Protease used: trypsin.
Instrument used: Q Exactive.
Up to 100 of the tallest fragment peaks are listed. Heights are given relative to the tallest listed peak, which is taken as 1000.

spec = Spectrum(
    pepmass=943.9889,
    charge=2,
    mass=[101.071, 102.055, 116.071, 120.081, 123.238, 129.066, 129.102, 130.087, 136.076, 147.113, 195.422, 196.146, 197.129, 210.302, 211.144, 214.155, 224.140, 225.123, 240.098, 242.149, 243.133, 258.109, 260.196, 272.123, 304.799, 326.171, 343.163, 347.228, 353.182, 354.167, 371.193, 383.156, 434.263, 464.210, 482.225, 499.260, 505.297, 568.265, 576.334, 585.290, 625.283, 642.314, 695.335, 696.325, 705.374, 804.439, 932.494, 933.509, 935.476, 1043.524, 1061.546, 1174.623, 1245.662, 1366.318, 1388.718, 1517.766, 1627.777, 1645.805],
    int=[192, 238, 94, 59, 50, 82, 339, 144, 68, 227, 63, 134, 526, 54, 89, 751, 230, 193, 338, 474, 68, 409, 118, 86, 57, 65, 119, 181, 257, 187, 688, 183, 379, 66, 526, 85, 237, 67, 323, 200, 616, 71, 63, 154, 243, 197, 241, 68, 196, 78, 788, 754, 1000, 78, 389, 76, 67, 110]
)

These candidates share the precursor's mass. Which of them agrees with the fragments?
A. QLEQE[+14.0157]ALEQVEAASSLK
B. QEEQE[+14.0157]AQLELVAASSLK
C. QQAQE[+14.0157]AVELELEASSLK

Candidate A.

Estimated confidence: probable
Fragment assignments:
y1	147.113
y2	260.196
y3	347.228
y4	434.263
y5	505.297
y6	576.334
y7	705.374
y8	804.439
y9	932.494
y10	1061.546
y11	1174.623
y12	1245.662
y13	1388.718
y15	1645.805
b2	242.149
b3	371.193
b4	499.260
b5	642.314
b15	1627.777
y1-H2O	129.102
y1-NH3	130.087
y10-H2O	1043.524
b2-H2O	224.140
b2-NH3	225.123
b3-H2O	353.182
b3-NH3	354.167
b4-NH3	482.225
b5-NH3	625.283
b6-H2O	695.335
b6-NH3	696.325
a1	101.071
a2	214.155
parent-NH3(2+)	935.476
int. EQ-H2O	240.098
int. LE	243.133
int. EQ	258.109
int. QE[+14.0157]	272.123
int. QE[+14.0157]A	343.163
Imm-E	102.055